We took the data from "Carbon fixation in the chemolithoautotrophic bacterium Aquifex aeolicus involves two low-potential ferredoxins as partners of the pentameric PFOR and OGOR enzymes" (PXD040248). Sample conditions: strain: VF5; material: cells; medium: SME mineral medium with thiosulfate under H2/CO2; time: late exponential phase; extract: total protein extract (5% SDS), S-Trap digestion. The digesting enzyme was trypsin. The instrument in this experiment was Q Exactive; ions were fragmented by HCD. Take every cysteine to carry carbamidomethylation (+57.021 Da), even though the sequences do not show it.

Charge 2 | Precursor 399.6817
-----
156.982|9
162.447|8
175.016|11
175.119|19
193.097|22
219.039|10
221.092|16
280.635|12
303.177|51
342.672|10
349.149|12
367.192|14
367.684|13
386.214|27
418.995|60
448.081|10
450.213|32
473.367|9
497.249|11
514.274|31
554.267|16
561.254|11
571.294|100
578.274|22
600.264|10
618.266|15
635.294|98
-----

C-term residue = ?
Arginine [R].

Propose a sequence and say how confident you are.
YGQM[+15.9949]GAR, 99%

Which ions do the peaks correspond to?
y(1) (175.119) | a(2) (193.097) | b(2) (221.092) | y(3) (303.177) | b(3) (349.149) | precursor-64^2 (367.684) | y(4)-64 (386.214) | y(4) (450.213) | y(5)-64 (514.274) | y(6)-64 (571.294) | y(5) (578.274) | y(6)-17 (618.266) | y(6) (635.294)

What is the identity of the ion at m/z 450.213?
The signal at m/z 450.213 corresponds to y(4), namely the last 4 residues (MGAR), charge 1+.